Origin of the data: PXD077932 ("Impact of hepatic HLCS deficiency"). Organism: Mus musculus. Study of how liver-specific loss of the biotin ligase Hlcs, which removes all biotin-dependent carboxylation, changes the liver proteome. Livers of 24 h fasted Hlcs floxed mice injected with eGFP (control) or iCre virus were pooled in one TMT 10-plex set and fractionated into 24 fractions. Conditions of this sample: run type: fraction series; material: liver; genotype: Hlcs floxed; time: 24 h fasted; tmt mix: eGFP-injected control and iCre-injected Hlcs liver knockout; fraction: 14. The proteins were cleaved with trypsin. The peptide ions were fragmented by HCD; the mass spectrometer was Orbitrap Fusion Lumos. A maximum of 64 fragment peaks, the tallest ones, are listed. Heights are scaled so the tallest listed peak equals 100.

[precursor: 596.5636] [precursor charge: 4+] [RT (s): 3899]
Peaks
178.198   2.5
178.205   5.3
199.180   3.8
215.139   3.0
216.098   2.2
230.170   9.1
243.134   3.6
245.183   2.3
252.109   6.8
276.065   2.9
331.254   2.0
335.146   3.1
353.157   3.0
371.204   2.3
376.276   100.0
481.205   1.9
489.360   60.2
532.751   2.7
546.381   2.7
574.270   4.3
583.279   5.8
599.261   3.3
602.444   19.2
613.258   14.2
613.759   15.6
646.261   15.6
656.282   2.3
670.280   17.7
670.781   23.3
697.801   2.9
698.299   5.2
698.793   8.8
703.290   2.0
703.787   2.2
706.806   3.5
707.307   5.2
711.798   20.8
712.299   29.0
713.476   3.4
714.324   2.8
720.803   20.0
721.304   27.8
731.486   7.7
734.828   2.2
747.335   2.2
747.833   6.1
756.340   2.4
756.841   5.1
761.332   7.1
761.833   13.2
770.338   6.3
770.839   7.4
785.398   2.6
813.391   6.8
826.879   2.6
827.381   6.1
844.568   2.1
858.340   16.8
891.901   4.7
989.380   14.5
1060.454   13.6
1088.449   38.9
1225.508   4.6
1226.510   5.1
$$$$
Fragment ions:
376.276 y1
489.360 y2
1088.449 b9
712.299 b12-H2O++ M+1
721.304 b12++ M+1
670.781 b11++ M+1
711.798 b12-H2O++
720.803 b12++
602.444 y3
670.280 b11++
858.340 b7
646.261 b5
613.759 b10++ M+1
989.380 b8
613.258 b10++
1060.454 a9
230.170 whole tag
731.486 y4
770.839 b13++ M+1
761.332 b13-H2O++
252.109 internal HN
770.338 b13++
1226.510 b10 M+1
1225.508 b10
243.134 internal LE
713.476 y4-H2O
335.146 internal HNT-H2O
353.157 internal HNT
215.139 internal LE-CO
276.065 b2
826.879 b14++
245.183 y2++
371.204 internal DVR
216.098 internal NT
844.568 y5
Peptide: C[Carbamidomethyl]DVRDPDMVHNTVLELIK[TMT6plex] (0.99)
Mods: carbamidomethylation on C1 and a TMT 6/10/11-plex tag on K18; Share of listed intensity explained: 81%; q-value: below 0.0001; Organism: Mus musculus